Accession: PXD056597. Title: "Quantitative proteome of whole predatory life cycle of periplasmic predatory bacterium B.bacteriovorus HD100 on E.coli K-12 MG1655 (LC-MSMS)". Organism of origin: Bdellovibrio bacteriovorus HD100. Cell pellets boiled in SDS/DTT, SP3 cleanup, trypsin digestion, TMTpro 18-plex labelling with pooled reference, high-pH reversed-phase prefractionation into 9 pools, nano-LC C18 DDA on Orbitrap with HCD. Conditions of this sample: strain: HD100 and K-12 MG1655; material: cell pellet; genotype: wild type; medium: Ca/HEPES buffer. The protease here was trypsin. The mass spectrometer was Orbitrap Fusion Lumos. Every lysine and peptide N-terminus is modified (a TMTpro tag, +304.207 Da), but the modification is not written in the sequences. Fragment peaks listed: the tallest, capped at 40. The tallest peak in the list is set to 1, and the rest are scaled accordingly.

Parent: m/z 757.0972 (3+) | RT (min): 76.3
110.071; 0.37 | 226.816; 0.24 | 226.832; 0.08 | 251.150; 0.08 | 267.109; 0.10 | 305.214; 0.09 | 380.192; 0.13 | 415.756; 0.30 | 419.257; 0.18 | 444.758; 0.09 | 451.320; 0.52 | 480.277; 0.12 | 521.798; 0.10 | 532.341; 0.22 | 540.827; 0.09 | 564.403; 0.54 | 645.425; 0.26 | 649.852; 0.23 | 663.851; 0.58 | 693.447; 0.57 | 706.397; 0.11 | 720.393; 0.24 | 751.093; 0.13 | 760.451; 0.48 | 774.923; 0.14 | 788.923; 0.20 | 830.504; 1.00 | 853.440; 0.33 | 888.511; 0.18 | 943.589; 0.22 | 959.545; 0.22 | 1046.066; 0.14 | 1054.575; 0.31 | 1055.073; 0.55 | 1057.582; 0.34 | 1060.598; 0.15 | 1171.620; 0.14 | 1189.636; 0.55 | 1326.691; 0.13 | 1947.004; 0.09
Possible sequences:
- NLLDQATEHLHELK (99%)
Modified residues: only the fixed ones | Molecular formula: C88[13C]14H167N23[15N]4O30 | Intensity explained: 76% | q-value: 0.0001 | Protein match: Restriction endonuclease type I HsdR N-terminal domain-containing protein (Bd2673, Q6MJU5) | Species: Bdellovibrio bacteriovorus | Neutral mass: 2268.270 Da | Stretches of unproven order: none
Peaks accounted for:
imm H 110.07
internal HL 251.15
internal EH 267.11
whole tag 305.21
internal EHL 380.19
y4++ 415.76
b1 419.26
y1 451.32
b2 532.34
y6++ 540.83
y2 564.40
b3 645.43
b9++ 663.85
y3 693.45
b10++ 720.39
p-H2O+++ 751.09
b4 760.45
b11++ 788.92
y4 830.50
b12++ 853.44
b5 888.51
y5 943.59
b6 959.55
b7 1060.60
b8-H2O 1171.62
b8 1189.64
b9 1326.69